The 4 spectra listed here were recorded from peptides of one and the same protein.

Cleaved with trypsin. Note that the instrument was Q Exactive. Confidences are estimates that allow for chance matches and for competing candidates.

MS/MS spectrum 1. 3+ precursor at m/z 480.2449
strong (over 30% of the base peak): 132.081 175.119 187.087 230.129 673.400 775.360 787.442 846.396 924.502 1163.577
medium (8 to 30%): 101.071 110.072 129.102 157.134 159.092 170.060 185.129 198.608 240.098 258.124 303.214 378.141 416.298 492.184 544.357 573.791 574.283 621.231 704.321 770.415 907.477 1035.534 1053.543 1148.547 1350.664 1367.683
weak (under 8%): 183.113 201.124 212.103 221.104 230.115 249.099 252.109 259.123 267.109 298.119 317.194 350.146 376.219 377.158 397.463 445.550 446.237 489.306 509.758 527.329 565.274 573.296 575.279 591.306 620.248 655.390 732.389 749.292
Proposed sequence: AWQEHNEQLKR
Conf.: 0.99
What each peak is:
| m/z | ion |
|---|---|
| 101.071 | imm(Q) |
| 110.072 | imm(H) |
| 159.092 | imm(W) |
| 175.119 | y1+ |
| 230.129 | a2+ |
| 249.099 | internal-EH-H2O |
| 252.109 | internal-HN |
| 258.124 | b2+ |
| 267.109 | internal-EH |
| 303.214 | y2+ |
| 416.298 | y3+ |
| 527.329 | y4-NH3+ |
| 544.357 | y4+ |
| 591.306 | y9++ |
| 655.390 | y5-H2O+ |
| 673.400 | y5+ |
| 770.415 | y6-NH3+ |
| 787.442 | y6+ |
| 907.477 | y7-NH3+ |
| 924.502 | y7+ |
| 1035.534 | y8-H2O+ |
| 1053.543 | y8+ |
| 1350.664 | y10-NH3+ |
| 1367.683 | y10+ |

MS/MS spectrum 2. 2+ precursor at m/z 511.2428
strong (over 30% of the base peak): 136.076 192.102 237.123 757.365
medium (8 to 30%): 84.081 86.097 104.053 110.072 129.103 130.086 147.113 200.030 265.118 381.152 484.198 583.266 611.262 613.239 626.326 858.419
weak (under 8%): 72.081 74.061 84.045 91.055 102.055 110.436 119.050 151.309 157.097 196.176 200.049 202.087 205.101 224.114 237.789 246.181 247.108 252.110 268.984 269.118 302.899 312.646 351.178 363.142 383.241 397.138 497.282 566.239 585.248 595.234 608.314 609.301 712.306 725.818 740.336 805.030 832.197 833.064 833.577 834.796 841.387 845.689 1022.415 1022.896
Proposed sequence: YTMENHVK
Conf.: 0.99
What each peak is:
| m/z | ion |
|---|---|
| 72.081 | imm(V) |
| 74.061 | imm(T) |
| 84.045 | imm(E-H2O) |
| 84.081 | imm(K-NH3) |
| 102.055 | imm(E) |
| 104.053 | imm(M) |
| 110.072 | imm(H) |
| 129.103 | y1-H2O+ |
| 130.086 | y1-NH3+ |
| 136.076 | imm(Y) |
| 147.113 | y1+ |
| 224.114 | internal-NH-CO |
| 237.123 | a2+ |
| 246.181 | y2+ |
| 247.108 | b2-H2O+ |
| 252.110 | internal-NH |
| 265.118 | b2+ |
| 351.178 | internal-NHV |
| 363.142 | internal-ENH-H2O |
| 381.152 | internal-ENH |
| 383.241 | y3+ |
| 497.282 | y4+ |
| 608.314 | y5-H2O+ |
| 609.301 | y5-NH3+ |
| 626.326 | y5+ |
| 740.336 | y6-NH3+ |
| 757.365 | y6+ |
| 841.387 | y7-NH3+ |
| 858.419 | y7+ |

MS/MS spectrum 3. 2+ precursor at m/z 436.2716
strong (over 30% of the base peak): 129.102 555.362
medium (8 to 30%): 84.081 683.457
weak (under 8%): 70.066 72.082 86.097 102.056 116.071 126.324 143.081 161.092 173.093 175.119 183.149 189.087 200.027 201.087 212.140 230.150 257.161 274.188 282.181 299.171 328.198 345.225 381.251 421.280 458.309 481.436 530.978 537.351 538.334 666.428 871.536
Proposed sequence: STKPLAVR
Conf.: 0.99
What each peak is:
| m/z | ion |
|---|---|
| 70.066 | imm(P) |
| 72.082 | imm(V) |
| 84.081 | imm(K-NH3) |
| 86.097 | imm(L/I) |
| 161.092 | a2+ |
| 175.119 | y1+ |
| 189.087 | b2+ |
| 212.140 | internal-TK-H2O |
| 230.150 | internal-TK |
| 257.161 | y2-NH3+ |
| 274.188 | y2+ |
| 282.181 | internal-PLA |
| 299.171 | b3-H2O+ |
| 328.198 | y3-NH3+ |
| 345.225 | y3+ |
| 381.251 | internal-PLAV |
| 458.309 | y4+ |
| 538.334 | y5-NH3+ |
| 555.362 | y5+ |
| 666.428 | y6-NH3+ |
| 683.457 | y6+ |
| 871.536 | p+ |

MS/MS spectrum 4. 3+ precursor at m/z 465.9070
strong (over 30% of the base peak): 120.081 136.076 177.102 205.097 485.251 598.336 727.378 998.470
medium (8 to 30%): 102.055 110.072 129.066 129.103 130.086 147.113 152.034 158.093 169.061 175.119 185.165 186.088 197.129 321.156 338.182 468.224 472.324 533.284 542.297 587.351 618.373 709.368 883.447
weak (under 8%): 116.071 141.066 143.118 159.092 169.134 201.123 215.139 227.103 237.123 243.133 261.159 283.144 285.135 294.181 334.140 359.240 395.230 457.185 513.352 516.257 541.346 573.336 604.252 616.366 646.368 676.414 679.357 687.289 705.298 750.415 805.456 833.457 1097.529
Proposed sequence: GQIVDGFHFTFK
Conf.: 0.99
What each peak is:
| m/z | ion |
|---|---|
| 110.072 | imm(H) |
| 120.081 | imm(F) |
| 129.103 | y1-H2O+ |
| 130.086 | y1-NH3+ |
| 147.113 | y1+ |
| 158.093 | a2+ |
| 169.061 | b2-NH3+ |
| 186.088 | b2+ |
| 294.181 | y2+ |
| 395.230 | y3+ |
| 457.185 | internal-DGFH |
| 542.297 | y4+ |
| 679.357 | y5+ |
| 883.447 | y7+ |
| 998.470 | y8+ |
Likely interfering peptide: RVYNIYDIIAR (3+, m/z 465.93): y1+ 175.119, y3+ 359.240, y4+ 472.324, b4+ 533.284, y5+ 587.351, b5+ 646.368, y6+ 750.415

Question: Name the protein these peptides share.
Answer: Aminopeptidase (FUT82_05880, A0A0B7GV72, Treponema phagedenis).

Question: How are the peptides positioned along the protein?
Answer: YTMENHVK (132-139), AWQEHNEQLKR (185-195), STKPLAVR (264-271), GQIVDGFHFTFK (272-283).

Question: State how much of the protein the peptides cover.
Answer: 10% of the sequence (39 out of 408 residues).